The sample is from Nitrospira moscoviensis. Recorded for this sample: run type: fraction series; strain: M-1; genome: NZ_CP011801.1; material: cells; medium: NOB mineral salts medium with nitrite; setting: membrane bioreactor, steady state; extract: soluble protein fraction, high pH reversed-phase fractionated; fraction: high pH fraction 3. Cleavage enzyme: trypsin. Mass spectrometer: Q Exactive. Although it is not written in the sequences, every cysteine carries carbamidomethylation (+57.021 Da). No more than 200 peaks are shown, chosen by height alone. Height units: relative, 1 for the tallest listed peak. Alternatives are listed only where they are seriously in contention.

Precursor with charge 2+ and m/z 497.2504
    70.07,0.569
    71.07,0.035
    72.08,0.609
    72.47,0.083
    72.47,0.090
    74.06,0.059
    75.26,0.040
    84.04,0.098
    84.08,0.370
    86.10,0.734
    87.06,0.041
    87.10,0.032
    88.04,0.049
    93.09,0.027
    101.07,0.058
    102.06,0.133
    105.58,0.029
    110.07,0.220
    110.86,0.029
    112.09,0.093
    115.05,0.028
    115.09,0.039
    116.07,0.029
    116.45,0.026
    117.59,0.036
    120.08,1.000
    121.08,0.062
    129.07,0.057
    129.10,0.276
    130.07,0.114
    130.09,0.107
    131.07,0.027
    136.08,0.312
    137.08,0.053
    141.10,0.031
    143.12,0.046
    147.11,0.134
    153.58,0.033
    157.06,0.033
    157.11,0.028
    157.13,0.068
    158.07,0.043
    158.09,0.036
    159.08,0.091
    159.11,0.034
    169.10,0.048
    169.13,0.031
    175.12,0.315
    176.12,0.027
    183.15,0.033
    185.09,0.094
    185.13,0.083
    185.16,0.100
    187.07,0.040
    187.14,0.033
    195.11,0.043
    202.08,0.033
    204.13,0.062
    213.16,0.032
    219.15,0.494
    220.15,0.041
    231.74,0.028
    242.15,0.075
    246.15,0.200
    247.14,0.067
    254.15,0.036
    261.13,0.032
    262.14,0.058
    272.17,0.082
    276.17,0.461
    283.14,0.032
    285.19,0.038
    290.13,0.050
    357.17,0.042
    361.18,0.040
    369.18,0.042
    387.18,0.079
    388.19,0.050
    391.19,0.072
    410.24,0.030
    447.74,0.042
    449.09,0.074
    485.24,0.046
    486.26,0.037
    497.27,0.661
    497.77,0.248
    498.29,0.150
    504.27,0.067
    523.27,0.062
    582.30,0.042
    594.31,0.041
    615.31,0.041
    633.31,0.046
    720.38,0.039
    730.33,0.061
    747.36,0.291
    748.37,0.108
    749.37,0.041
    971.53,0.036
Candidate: FVNELDTR
Conf.: 99%
Modifications: none
Calculated monoisotopic mass: 992.4927 Da
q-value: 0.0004
Explained peaks:
| m/z | ion |
|---|---|
| 120.08 | imm. F |
| 86.10 | imm. L/I |
| 72.08 | imm. V |
| 219.15 | a2+ |
| 276.17 | y2+ |
| 175.12 | y1+ |
| 747.36 | y6+ |
| 102.06 | imm. E |
| 748.37 | y6+ isotope |
| 84.04 | imm. E-H2O |
| 112.09 | imm. R-NH3 |
| 391.19 | y3+ |
| 247.14 | b2+ |
| 504.27 | y4+ |
| 121.08 | imm. F isotope |
| 730.33 | y6-NH3+ |
| 74.06 | imm. T |
| 88.04 | imm. D |
| 633.31 | y5+ |
| 357.17 | int(NEL) |
| 749.37 | y6+ 2nd isotope |
| 87.06 | imm. N |
| 615.31 | y5-H2O+ |
| 220.15 | a2+ isotope |
| 361.18 | b3+ |
| 486.26 | y4-H2O+ |
| 158.09 | y1-NH3+ |
| 87.10 | imm. L/I isotope |
| 157.11 | y1-H2O+ |
| 176.12 | y1+ isotope |